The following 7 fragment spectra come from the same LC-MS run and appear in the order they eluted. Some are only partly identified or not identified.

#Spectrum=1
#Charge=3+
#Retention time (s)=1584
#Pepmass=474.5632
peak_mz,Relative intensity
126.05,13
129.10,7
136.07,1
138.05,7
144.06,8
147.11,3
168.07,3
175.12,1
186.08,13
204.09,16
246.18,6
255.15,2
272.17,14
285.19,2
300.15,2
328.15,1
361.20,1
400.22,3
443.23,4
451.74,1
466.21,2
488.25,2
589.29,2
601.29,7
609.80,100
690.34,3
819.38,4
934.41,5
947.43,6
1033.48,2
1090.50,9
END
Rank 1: KGVDETTSEPR + O-linked sugar of composition HexNAc1 (+203.079 Da) (site open) (90%)
Precursor neutral mass: 1420.668 Da
Matched peaks: HexNAc fragment (138.05); HexNAc fragment (144.06); y1+ (175.12); HexNAc-H2O (186.08); HexNAc (204.09); y2-NH3+ (255.15); y2+ (272.17); b3+ (285.19); b4+ (400.22); y4+ (488.25); y5+ (589.29); Y0++ (609.80); y6+ (690.34); y7+ (819.38); y8+ (934.41); b9+ (947.43); y9+ (1033.48); y10+ (1090.50)

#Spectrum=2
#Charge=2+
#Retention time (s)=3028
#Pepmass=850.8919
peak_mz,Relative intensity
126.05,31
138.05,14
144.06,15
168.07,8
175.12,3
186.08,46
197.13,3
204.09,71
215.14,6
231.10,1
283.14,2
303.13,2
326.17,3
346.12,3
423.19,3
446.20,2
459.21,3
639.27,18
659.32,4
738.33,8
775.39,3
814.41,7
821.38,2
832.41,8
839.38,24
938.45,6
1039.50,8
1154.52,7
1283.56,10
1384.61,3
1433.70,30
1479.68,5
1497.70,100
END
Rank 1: LTEDTVTVSEM[Oxidation]EK + O-linked sugar of composition HexNAc1 (+203.079 Da) (site open) (90%)
Precursor neutral mass: 1699.769 Da
Matched peaks: HexNAc fragment (138.05); HexNAc fragment (144.06); HexNAc-2H2O (168.07); HexNAc-H2O (186.08); b2-H2O+ (197.13); HexNAc (204.09); b2+ (215.14); internal TE (231.10); b3-H2O+ (326.17); internal TED (346.12); y3+ (423.19); b4+ (459.21); y5+ (639.27); b6+ (659.32); y6+ (738.33); y7-CH4SO+ (775.39); y7-H2O+ (821.38); y7+ (839.38); y8+ (938.45); y9+ (1039.50); y10+ (1154.52); y11+ (1283.56); y12+ (1384.61); Y0+ (1497.70)

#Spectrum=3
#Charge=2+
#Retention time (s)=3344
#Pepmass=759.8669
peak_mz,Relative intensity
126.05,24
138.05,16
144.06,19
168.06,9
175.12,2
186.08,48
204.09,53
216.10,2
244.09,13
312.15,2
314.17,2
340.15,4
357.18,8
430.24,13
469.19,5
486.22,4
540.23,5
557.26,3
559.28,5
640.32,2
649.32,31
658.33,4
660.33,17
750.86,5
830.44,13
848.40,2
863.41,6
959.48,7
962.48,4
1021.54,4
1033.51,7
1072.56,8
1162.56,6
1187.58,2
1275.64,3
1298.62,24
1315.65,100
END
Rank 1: QDLEAVTEPSAR plus O-linked sugar of composition HexNAc1 (+203.079 Da), site not determined (90%)
Precursor neutral mass: 1517.719 Da
Matched peaks: HexNAc fragment (138.05); HexNAc fragment (144.06); HexNAc-2H2O (168.06); y1+ (175.12); HexNAc-H2O (186.08); HexNAc (204.09); a2+ (216.10); b2+ (244.09); internal LEA (314.17); b3-NH3+ (340.15); b3+ (357.18); y4+ (430.24); b4-NH3+ (469.19); b4+ (486.22); b5-NH3+ (540.23); b5+ (557.26); y5+ (559.28); Y0++ (658.33); y6+ (660.33); y8+ (830.44); y9+ (959.48); y10+ (1072.56); y11+ (1187.58); Y0+ (1315.65)

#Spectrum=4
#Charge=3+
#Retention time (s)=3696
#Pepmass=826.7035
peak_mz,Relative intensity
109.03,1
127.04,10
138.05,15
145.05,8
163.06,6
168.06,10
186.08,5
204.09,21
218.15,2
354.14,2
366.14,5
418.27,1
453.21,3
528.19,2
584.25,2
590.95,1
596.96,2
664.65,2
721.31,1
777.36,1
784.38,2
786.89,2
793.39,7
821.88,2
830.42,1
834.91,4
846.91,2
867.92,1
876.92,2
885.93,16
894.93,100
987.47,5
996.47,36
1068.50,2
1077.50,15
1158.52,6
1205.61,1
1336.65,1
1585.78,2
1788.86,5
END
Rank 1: ESHVMHYGN[Glycan:HexNAc2Hex3]LSIAK (90%)
Calculated mass: 2477.0891 Da; Precursor neutral mass: 2477.089 Da
Matched peaks: HexNAc fragment (138.05); HexNAc-2H2O (168.06); HexNAc-H2O (186.08); HexNAc (204.09); y2+ (218.15); b3+ (354.14); HexHexNAc (366.14); y4+ (418.27); b4+ (453.21); Hex2HexNAc (528.19); b5+ (584.25); Y1+++ (596.96); Y2+++ (664.65); b6+ (721.31); Y0++ (793.39); Y1++ (894.93); Y2++ (996.47); Y3++ (1077.50); Y4++ (1158.52); Y0+ (1585.78); Y1+ (1788.86)

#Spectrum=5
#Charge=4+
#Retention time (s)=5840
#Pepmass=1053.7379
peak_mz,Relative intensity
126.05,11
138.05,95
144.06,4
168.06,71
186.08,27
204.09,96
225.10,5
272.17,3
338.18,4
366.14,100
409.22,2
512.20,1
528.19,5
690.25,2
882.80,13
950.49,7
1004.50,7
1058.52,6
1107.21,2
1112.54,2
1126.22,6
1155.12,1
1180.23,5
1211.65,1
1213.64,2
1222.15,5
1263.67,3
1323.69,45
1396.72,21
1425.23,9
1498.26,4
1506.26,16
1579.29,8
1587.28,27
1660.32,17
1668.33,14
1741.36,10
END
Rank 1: no peptide assigned
Precursor neutral mass: 4210.922 Da

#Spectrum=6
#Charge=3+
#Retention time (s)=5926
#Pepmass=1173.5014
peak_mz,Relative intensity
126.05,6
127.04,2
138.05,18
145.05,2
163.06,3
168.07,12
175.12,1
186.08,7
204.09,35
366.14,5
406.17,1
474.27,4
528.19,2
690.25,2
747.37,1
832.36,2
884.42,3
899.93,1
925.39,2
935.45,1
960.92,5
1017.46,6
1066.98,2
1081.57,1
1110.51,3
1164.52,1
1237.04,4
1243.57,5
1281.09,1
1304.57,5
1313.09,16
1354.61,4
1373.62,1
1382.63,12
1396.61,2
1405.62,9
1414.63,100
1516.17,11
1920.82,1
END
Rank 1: YN[Glycan:HexNAc2Hex3]QSVIAWM[Oxidation]SGEPFDHSADGLER isolated at M+1 (90%)
Calculated mass: 3516.4774 Da; Protein's organism: Heligmosomoides polygyrus; Precursor neutral mass: 3517.482 Da (M+1 peak)
Matched peaks: HexNAc fragment (138.05); HexNAc-2H2O (168.07); y1+ (175.12); HexNAc-H2O (186.08); HexNAc (204.09); HexHexNAc (366.14); b3+ (406.17); y4+ (474.27); Hex2HexNAc (528.19); y7+ (747.37); y15++ (832.36); y8+ (884.42); y16++ (925.39); y17++ (960.92); y18++ (1017.46); y19++ (1066.98); y20++ (1110.51); y11+ (1243.57); Y0++ (1313.09); y12-H2O+ (1354.61); b12+ (1382.63); Y1++ (1414.63); Y2++ (1516.17); y17+ (1920.82)

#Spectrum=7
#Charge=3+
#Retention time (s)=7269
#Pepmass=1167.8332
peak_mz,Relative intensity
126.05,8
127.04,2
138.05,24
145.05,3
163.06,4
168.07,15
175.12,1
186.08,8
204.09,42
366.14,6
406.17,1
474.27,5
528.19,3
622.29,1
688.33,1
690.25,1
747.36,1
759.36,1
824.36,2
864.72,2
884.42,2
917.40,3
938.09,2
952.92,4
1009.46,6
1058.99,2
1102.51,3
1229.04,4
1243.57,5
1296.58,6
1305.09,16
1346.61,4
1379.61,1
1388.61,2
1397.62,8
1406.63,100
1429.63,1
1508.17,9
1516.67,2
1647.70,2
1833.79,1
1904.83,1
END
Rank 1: YN[Glycan:HexNAc2Hex3]QSVIAWMSGEPFDHSADGLER (90%)
Calculated mass: 3500.4825 Da; Protein's organism: Heligmosomoides polygyrus; Precursor neutral mass: 3500.478 Da
Matched peaks: HexNAc fragment (138.05); HexNAc-2H2O (168.07); y1+ (175.12); HexNAc-H2O (186.08); HexNAc (204.09); HexHexNAc (366.14); b3+ (406.17); y4+ (474.27); Hex2HexNAc (528.19); y11++ (622.29); b6-NH3+ (688.33); y7+ (747.36); b7-NH3+ (759.36); y15++ (824.36); y8+ (884.42); y16++ (917.40); Y1+++ (938.09); y17++ (952.92); y18++ (1009.46); y19++ (1058.99); y20++ (1102.51); y11+ (1243.57); Y0++ (1305.09); Y1++ (1406.63); y13+ (1429.63); Y2++ (1508.17); y14+ (1516.67); y15+ (1647.70); y16+ (1833.79); y17+ (1904.83)

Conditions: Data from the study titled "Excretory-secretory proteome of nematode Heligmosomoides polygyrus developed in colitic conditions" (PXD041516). Organism: Heligmosomoides polygyrus bakeri. The sample: material: excretory-secretory products; time: L4 stage (6 days post infection). Protein cleavage by trypsin. Analysis was carried out on LTQ Orbitrap Elite.